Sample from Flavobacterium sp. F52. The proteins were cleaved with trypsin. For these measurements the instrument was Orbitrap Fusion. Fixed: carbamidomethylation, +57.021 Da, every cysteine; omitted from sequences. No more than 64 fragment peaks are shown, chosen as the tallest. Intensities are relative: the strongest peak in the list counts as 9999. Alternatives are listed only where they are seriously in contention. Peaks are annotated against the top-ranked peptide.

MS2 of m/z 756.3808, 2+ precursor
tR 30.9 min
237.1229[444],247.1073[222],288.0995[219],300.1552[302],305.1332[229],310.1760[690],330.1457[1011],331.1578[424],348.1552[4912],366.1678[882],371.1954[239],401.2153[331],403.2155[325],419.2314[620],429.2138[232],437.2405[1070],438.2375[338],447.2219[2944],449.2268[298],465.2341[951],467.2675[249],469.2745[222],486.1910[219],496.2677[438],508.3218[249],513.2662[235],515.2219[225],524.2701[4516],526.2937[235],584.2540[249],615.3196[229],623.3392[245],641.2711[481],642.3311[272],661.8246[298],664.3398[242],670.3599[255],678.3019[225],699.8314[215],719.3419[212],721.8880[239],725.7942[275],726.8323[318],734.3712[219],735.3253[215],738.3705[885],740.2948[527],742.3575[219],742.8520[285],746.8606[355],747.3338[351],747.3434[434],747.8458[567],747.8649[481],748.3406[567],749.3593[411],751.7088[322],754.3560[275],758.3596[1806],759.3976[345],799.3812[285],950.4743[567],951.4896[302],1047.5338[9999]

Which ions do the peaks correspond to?
310.1760 y2 +YK
641.2711 y5 +TDD
754.3560 y6 +I
950.4743 y8 +PV
1047.5338 y9 +P
524.2701 y9²⁺
366.1678 b3 +YTT
465.2341 b4 +V
615.3196 y11-H2O²⁺
247.1073 b2-H2O
348.1552 b3-H2O
447.2219 b4-H2O
237.1229 a2
437.2405 a4
747.8649 prec-NH3²⁺
623.3392 internal PPVITD

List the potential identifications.
YTTVPPVITDDYK
Confidence: secure, 99%

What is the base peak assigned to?
m/z 1047.5338 = y9; the last 9 residues (PPVITDDYK), charge 1+.

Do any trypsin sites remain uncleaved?
Zero.